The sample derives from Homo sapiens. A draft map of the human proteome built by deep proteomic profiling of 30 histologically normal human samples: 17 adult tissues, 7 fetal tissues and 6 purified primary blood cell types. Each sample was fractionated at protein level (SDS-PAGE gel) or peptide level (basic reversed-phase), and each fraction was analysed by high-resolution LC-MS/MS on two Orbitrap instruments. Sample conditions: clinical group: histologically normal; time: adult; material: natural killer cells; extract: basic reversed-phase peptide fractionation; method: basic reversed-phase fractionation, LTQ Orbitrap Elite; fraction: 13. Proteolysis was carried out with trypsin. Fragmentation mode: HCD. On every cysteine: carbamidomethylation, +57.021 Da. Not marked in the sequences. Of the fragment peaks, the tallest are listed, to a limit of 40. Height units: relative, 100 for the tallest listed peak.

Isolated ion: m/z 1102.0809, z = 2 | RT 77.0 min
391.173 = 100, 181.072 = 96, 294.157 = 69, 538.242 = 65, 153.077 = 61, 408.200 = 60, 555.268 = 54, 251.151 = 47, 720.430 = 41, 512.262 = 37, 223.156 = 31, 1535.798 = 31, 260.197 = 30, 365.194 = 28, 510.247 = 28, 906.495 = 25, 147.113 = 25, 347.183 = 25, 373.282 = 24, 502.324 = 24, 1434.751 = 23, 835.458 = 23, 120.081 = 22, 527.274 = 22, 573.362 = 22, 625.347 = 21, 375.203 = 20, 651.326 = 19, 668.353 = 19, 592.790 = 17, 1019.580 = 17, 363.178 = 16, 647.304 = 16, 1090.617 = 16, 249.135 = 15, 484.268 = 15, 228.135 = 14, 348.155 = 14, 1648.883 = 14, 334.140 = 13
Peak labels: 147.113 y1, 260.197 y2, 373.282 y3, 502.324 y4, 573.362 y5, 720.430 y6, 835.458 y7, 906.495 y8, 1019.580 y9, 1090.617 y10, 1434.751 y13, 1535.798 y14, 1648.883 y15, 181.072 b1, 294.157 b2, 408.200 b3, 555.268 b4, 668.353 b5, 592.790 b10(2+), 391.173 b3-NH3, 538.242 b4-NH3, 651.326 b5-NH3, 153.077 a1, 527.274 a4, 228.135 internal-LN, 334.140 internal-ADF, 348.155 internal-FAE, 375.203 internal-LNF, 120.081 F immonium
Call: [+43.0058]-HLNFLTSEQALADFAELIK, 0.99
Modifications: carbamylation on the N-terminus
Mass error: +6.9 ppm
Matched intensity: 78%
Backbone bonds with an ion: 16 of 18
Observed mass: 2202.147 Da
Order not shown by the fragments: S7-Q9